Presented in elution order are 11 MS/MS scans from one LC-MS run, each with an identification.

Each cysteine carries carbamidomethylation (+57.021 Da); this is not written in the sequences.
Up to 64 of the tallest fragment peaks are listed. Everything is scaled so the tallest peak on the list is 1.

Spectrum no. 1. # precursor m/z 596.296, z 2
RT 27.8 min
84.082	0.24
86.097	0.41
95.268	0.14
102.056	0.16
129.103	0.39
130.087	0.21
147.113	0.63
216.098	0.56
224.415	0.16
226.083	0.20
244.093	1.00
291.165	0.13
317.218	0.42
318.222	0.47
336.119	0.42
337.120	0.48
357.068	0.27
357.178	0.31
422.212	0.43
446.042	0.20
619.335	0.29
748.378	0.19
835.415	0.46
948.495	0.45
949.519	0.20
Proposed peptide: NELSESEKQK - secure, 99%
Modifications: none
Calculated monoisotopic mass: 1190.5779 Da
Intensity explained: 62%
Bond coverage: 5 of 9
Peak annotations: y1 = 147.113 | y5 = 619.335 | y6 = 748.378 | y7 = 835.415 | y8 = 948.495 | b2 = 244.093 | b3 = 357.178 | y1-18 = 129.103 | y1-17 = 130.087 | b2-18 = 226.083 | a2 = 216.098 | Imm-K-17 = 84.082 | Imm-L/I = 86.097 | Imm-E = 102.056

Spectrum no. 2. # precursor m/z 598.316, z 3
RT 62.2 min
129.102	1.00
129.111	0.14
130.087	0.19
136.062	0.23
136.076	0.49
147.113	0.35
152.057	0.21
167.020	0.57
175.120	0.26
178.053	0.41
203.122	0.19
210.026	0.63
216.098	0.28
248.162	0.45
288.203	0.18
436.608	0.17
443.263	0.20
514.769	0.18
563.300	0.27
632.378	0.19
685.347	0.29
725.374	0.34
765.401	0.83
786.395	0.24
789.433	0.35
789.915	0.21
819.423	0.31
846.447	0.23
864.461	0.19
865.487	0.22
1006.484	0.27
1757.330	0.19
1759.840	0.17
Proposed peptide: NTKVENDKVTTSVETK - secure, 99%
Modifications: none
Calculated monoisotopic mass: 1791.9214 Da
Intensity explained: 47%
Bond coverage: 8 of 15
Peak annotations: y1 = 147.113 | y2 = 248.162 | y5 = 563.300 | y7 = 765.401 | y8 = 864.461 | y13^2 = 725.374 | y14^2 = 789.433 | b2 = 216.098 | b4 = 443.263 | b9^2 = 514.769 | y1-18 = 129.102 | y1-17 = 130.087 | y8-18 = 846.447

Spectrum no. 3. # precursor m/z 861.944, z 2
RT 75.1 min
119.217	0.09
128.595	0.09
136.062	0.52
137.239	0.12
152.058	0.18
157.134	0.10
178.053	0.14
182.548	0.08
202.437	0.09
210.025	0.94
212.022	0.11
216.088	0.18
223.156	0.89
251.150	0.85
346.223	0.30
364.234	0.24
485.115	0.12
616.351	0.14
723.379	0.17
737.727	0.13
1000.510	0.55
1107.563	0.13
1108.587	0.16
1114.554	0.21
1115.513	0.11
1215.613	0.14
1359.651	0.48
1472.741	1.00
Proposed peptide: HIIGSTNPSEASPGSIR - probable, 90%
Modifications: none
Calculated monoisotopic mass: 1721.8697 Da
Intensity explained: 62%
Bond coverage: 6 of 16
Peak annotations: y6 = 616.351 | y10 = 1000.510 | y11 = 1114.554 | y12 = 1215.613 | y14 = 1359.651 | y15 = 1472.741 | b2 = 251.150 | b3 = 364.234 | b7 = 723.379 | b11 = 1107.563 | b3-18 = 346.223 | a2 = 223.156

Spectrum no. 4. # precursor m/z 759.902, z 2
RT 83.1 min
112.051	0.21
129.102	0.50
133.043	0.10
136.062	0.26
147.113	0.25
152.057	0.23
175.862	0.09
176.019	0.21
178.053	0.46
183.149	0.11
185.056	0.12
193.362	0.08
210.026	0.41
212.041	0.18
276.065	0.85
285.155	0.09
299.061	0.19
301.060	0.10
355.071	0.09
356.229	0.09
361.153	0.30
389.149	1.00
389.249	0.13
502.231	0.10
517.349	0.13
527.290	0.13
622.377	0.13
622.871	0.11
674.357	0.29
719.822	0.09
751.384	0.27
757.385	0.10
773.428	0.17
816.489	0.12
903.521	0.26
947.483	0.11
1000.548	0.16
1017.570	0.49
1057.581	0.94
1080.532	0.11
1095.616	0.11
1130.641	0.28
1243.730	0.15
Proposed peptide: CDILNSGELKNKK - secure, 99%
Modifications: only the fixed ones
Calculated monoisotopic mass: 1517.7872 Da
Intensity explained: 52%
Bond coverage: 8 of 12
From protein: Pyruvate kinase (pyk, Q99TG5)
Protein positions: 144-156
Peak annotations: y1 = 147.113 | y3 = 389.249 | y4 = 517.349 | y7 = 816.489 | y8 = 903.521 | y9 = 1017.570 | y10 = 1130.641 | y11 = 1243.730 | y11^2 = 622.377 | b2 = 276.065 | b3 = 389.149 | b4 = 502.231 | y1-18 = 129.102 | y9-17 = 1000.548 | a1 = 133.043 | a3 = 361.153 | precursor-17^2 = 751.384 | int(LKN) = 356.229

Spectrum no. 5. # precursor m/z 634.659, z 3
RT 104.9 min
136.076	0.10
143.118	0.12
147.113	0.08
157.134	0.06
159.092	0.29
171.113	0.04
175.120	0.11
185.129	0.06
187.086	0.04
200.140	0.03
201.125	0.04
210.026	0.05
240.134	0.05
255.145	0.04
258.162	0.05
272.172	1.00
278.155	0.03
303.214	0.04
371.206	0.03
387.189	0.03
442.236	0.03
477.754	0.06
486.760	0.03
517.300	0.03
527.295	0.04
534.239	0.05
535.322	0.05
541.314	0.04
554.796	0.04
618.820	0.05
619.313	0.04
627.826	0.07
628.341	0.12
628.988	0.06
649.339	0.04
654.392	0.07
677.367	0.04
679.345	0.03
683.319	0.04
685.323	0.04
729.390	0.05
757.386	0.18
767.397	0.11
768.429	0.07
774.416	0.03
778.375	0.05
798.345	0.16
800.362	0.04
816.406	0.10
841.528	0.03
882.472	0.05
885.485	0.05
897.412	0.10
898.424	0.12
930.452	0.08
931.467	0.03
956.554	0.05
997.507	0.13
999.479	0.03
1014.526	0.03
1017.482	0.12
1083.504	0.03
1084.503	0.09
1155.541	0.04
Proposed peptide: RQLETEKSYSYLQEK - secure, 99%
Modifications: none
Calculated monoisotopic mass: 1900.9531 Da
Intensity explained: 25%
Bond coverage: 8 of 14
From protein: Small ribosomal subunit protein bS1 (rpsA, Q99U14)
Protein positions: 90-104
Peak annotations: y1 = 147.113 | y4 = 517.300 | y6 = 767.397 | y7 = 930.452 | y8 = 1017.482 | b4 = 527.295 | b5 = 628.341 | b6 = 757.386 | b7 = 885.485 | b8^2 = 486.760 | y3-17 = 387.189 | y8-18 = 999.479 | y11-18^2 = 679.345 | b4-18^2 = 255.145 | b8-18^2 = 477.754 | a6 = 729.390 | precursor-17^3 = 628.988 | Imm-Y = 136.076

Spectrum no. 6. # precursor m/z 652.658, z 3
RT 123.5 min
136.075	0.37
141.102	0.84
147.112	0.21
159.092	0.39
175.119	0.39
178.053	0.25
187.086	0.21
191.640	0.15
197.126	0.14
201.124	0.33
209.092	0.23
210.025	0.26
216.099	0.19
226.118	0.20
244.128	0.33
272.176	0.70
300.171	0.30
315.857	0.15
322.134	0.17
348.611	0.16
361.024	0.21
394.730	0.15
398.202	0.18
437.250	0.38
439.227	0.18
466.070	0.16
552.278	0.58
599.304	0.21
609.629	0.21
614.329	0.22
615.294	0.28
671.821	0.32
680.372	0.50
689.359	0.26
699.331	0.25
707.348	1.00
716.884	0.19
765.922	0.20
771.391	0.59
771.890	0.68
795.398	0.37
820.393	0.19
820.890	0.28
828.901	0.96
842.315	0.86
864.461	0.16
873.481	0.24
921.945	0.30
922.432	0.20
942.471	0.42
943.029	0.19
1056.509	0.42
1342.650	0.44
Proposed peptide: IWDKATNANFDKDVYR - secure, 99%
Modifications: none
Calculated monoisotopic mass: 1954.9537 Da
Intensity explained: 59%
Bond coverage: 12 of 15
From protein: Phosphoribosylaminoimidazole-succinocarboxamide synthase (purC, P65891)
Protein positions: 198-213
Peak annotations: y1 = 175.119 | y3 = 437.250 | y4 = 552.278 | y5 = 680.372 | y6 = 795.398 | y6^2 = 398.202 | y7 = 942.471 | y8 = 1056.509 | y11 = 1342.650 | y11^2 = 671.821 | y12^2 = 707.348 | y13^2 = 771.391 | y14^2 = 828.901 | y15^2 = 921.945 | b2 = 300.171 | b5 = 614.329 | y14-17^2 = 820.393 | a2 = 272.176 | int(TN) = 216.099 | int(DK) = 244.128 | Imm-Y = 136.075 | Imm-W = 159.092 | y13^2+i = 771.890 | y14-17^2+i = 820.890

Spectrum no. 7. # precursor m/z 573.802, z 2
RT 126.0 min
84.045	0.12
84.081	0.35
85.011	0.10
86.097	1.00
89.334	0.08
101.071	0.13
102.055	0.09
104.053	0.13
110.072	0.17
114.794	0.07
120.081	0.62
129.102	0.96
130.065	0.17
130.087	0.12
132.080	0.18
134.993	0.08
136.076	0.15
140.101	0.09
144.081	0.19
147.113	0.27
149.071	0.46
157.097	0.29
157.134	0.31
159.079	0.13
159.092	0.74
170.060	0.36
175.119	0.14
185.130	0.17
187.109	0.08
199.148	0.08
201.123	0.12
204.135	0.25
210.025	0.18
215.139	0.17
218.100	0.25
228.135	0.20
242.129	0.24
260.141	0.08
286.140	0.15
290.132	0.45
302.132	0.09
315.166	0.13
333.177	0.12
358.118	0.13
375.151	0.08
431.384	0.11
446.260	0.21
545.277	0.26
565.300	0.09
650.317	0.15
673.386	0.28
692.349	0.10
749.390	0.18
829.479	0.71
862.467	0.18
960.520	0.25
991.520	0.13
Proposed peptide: WMGVLNLEGK - secure, 99%
Modifications: none
Calculated monoisotopic mass: 1145.5903 Da
Intensity explained: 48%
Bond coverage: 8 of 9
From protein: Aminoacyltransferase FemB (femB, P0A0A8)
Protein positions: 158-167
Peak annotations: y1 = 147.113 | y2 = 204.135 | y3 = 333.177 | y4 = 446.260 | y6 = 673.386 | y8 = 829.479 | y9 = 960.520 | b3 = 375.151 | y1-18 = 129.102 | y1-17 = 130.087 | y2-17 = 187.109 | y3-18 = 315.166 | a2 = 290.132 | Imm-E-18 = 84.045 | Imm-K-17 = 84.081 | Imm-L/I = 86.097 | Imm-E = 102.055 | Imm-M = 104.053 | Imm-W = 159.092

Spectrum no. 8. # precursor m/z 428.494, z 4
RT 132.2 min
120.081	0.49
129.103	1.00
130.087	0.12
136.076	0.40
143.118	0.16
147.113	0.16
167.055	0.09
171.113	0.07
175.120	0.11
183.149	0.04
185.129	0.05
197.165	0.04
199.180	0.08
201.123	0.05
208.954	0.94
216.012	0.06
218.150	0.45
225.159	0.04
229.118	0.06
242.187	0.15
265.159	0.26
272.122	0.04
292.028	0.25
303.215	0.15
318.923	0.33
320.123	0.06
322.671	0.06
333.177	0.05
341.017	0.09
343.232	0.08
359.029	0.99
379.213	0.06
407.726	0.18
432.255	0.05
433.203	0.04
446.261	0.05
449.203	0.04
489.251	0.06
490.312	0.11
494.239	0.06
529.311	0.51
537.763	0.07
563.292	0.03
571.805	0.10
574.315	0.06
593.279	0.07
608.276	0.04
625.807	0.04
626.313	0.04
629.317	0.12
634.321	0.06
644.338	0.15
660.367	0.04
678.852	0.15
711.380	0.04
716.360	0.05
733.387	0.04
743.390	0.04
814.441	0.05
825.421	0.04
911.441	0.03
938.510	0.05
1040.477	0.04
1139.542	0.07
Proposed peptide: ILKVDGFLNHQIDAK - secure, 99%
Modifications: none
Calculated monoisotopic mass: 1709.9465 Da
Intensity explained: 34%
Bond coverage: 11 of 14
From protein: Xanthine phosphoribosyltransferase (xpt, Q99WJ1)
Protein positions: 19-33
Peak annotations: y1 = 147.113 | y2 = 218.150 | y3 = 333.177 | y4 = 446.261 | y5 = 574.315 | y6 = 711.380 | y7 = 825.421 | y8 = 938.510 | y10^2 = 571.805 | y11^2 = 629.317 | y12^2 = 678.852 | y1-18 = 129.103 | y1-17 = 130.087 | y2-17 = 201.123 | y10-17^2 = 563.292 | a2 = 199.180 | int(VDG) = 272.122 | int(DGF) = 320.123 | int(HQID) = 494.239 | Imm-F = 120.081
Probable co-eluting peptide: KLTFENYGLDPEKR, charge 4, m/z 428.23; its peaks: y1 = 175.120 | b2 = 242.187 | y2 = 303.215 | b3 = 343.232 | y3 = 432.255 | y4 = 529.311 | y5 = 644.338 | b6 = 733.387 | y7 = 814.441

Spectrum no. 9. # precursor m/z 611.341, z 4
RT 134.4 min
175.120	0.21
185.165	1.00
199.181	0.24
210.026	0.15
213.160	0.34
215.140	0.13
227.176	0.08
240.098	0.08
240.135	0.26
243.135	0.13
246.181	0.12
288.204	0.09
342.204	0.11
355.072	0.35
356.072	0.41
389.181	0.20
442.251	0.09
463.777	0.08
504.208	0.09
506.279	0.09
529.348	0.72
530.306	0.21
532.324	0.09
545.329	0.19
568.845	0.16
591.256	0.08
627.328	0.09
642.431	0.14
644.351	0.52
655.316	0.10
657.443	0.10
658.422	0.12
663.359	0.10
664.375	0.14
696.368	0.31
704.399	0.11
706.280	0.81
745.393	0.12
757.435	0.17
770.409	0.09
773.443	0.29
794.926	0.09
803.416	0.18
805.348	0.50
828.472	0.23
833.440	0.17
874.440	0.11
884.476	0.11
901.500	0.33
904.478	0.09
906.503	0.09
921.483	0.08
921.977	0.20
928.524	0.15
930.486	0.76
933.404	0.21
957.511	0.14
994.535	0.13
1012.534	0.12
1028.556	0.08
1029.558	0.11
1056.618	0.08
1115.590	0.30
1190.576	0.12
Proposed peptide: LVIEKPFGSDLKSAEALNNQIR - secure, 99%
Modifications: none
Calculated monoisotopic mass: 2441.3278 Da
Intensity explained: 38%
Bond coverage: 12 of 21
Peak annotations: y1 = 175.120 | y2 = 288.204 | y4 = 530.306 | y5 = 644.351 | y6 = 757.435 | y7 = 828.472 | y8 = 957.511 | y9 = 1028.556 | y10 = 1115.590 | y17^2 = 930.486 | y18^2 = 994.535 | y18^3 = 663.359 | b2 = 213.160 | y5-17 = 627.328 | y17-18^2 = 921.483 | y17-17^2 = 921.977 | a2 = 185.165 | int(VIE) = 342.204 | int(PFGS) = 389.181 | int(PFGSD) = 504.208

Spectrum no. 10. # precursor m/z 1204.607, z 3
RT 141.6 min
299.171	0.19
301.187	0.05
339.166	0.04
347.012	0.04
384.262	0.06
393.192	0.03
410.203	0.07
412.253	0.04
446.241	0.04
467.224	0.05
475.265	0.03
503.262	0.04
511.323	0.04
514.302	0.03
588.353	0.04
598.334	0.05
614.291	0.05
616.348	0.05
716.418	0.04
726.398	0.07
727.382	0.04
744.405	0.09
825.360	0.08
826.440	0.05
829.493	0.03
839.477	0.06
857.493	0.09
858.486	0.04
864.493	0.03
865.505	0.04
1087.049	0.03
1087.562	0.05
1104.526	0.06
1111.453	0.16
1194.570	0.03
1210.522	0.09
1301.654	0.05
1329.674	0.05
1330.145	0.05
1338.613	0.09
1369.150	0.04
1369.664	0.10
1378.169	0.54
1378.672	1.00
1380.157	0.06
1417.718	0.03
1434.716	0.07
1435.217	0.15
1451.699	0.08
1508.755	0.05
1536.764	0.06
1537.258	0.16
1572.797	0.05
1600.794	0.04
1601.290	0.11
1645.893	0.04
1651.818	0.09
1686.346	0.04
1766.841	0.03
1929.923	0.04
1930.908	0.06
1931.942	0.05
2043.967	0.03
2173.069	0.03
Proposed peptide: LQGLGAGFIPGTLNTEIYDSIIKVGNDTAMEMSR - probable, 90%
Modifications: none
Calculated monoisotopic mass: 3610.8011 Da
Intensity explained: 69%
Bond coverage: 14 of 33
From protein: Cysteine synthase (cysK, P63870)
Protein positions: 222-255
Peak annotations: y3 = 393.192 | y7 = 825.360 | y10 = 1111.453 | y11 = 1210.522 | y12 = 1338.613 | y13 = 1451.699 | y15 = 1651.818 | y16 = 1766.841 | y17 = 1929.923 | y25^2 = 1378.169 | y26^2 = 1434.716 | y28^2 = 1536.764 | y30^2 = 1600.794 | b3 = 299.171 | b4 = 412.253 | b8 = 744.405 | b9 = 857.493 | y25-17^2 = 1369.664 | b8-18 = 726.398 | b8-17 = 727.382 | b9-18 = 839.477 | a4 = 384.262 | a9 = 829.493 | y25^2+i = 1378.672 | y26^2+i = 1435.217 | y28^2+i = 1537.258 | y30^2+i = 1601.290

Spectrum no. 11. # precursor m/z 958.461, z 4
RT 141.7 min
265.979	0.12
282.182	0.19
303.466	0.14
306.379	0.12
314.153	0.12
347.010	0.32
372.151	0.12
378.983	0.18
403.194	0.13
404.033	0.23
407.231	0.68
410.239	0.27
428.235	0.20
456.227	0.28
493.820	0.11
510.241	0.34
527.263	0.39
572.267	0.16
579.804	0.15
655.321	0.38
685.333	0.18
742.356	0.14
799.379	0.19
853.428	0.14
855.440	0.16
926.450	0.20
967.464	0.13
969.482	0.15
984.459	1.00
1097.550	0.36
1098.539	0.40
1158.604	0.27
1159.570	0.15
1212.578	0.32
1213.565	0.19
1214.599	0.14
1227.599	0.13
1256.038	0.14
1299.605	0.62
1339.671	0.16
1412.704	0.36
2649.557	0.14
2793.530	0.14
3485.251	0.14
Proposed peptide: MNPLAQSLNEQLQQSNATAFTMLSDLGQNMFYPK - probable, 90%
Modifications: none
Calculated monoisotopic mass: 3829.8114 Da
Intensity explained: 65%
Bond coverage: 16 of 33
Peak annotations: y3 = 407.231 | y5 = 685.333 | y6 = 799.379 | y8 = 984.459 | y9 = 1097.550 | y10 = 1212.578 | y11 = 1299.605 | y12 = 1412.704 | b4 = 456.227 | b5 = 527.263 | b6 = 655.321 | b7 = 742.356 | b8 = 855.440 | b9 = 969.482 | b10 = 1098.539 | b12 = 1339.671 | b5-17 = 510.241 | a4 = 428.235 | int(PLA) = 282.182 | int(NEQ) = 372.151 | int(PLAQ) = 410.239

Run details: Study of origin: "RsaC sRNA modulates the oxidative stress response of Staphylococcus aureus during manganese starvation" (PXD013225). Sample source (organism): Staphylococcus aureus. Recorded for this sample: material: cytoplasmic proteins; method: label-free nanoLC-MS/MS. The protease used was trypsin.